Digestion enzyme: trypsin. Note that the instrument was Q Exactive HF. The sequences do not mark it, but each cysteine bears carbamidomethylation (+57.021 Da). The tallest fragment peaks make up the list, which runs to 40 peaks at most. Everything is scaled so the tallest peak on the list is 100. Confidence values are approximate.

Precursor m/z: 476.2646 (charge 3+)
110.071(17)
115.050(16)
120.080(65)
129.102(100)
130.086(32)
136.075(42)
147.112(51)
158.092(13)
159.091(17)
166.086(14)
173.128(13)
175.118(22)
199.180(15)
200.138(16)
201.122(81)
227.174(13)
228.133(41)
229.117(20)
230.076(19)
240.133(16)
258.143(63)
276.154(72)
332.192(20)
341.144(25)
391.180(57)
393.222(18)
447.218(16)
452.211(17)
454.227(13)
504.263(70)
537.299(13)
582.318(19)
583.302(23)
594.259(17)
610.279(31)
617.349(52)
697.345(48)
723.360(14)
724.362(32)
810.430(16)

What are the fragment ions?
147.112 → y1 +K
276.154 → y2 +E
391.180 → y3 +D
504.263 → y4 +I
617.349 → y5 +L
229.117 → b2 +DL
583.302 → b5 +KPE
697.345 → b6 +N
810.430 → b7 +L
129.102 → y1-H2O
130.086 → y1-NH3
258.143 → y2-H2O
201.122 → a2
199.180 → internal-LL-CO
200.138 → internal-NL-CO
227.174 → internal-LL
228.133 → internal-NL
341.144 → internal-PEN
454.227 → internal-PENL

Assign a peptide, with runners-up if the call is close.
DLKPENLLIDEK
Confidence: very strong

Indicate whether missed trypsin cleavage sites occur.
There are none.

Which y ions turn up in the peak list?
y1, y2, y3, y4 and y5.

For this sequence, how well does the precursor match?
By calculation the m/z is 476.2644, which means an error of +0.3 ppm.

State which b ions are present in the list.
b2, b5, b6 and b7.